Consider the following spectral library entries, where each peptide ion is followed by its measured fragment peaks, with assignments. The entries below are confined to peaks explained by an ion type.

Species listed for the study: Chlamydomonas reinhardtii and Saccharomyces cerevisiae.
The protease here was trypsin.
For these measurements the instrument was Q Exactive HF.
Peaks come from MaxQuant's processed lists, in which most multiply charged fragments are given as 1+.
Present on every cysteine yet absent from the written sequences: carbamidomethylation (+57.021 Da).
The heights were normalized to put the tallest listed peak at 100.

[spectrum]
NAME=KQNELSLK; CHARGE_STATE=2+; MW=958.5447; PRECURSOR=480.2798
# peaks
(84.0449, 10) E-H2O immonium;(84.0814, 70) K-NH3 immonium;(86.0970, 90) L/I immonium;(87.0559, 5) N immonium;(101.0714, 10) Q immonium;(101.1076, 6) a1;(102.0554, 7) E immonium;(129.1024, 100) y1-H2O;(130.0865, 27) y1-NH3;(147.1129, 48) y1
(239.1502, 6) b2-H2O;(240.1336, 8) b2-NH3;(257.1604, 3) b2;(260.1964, 9) y2;(347.2289, 9) y3;(354.1749, 3) b3-NH3;(460.3130, 5) y4;(683.3369, 6) b6-NH3;(700.3585, 3) b6;(703.3993, 12) y6
(813.4476, 3) b7;(814.4351, 8) y7-NH3;(831.4569, 10) y7;(959.5500, 38) parent
Posterior probability: 0.99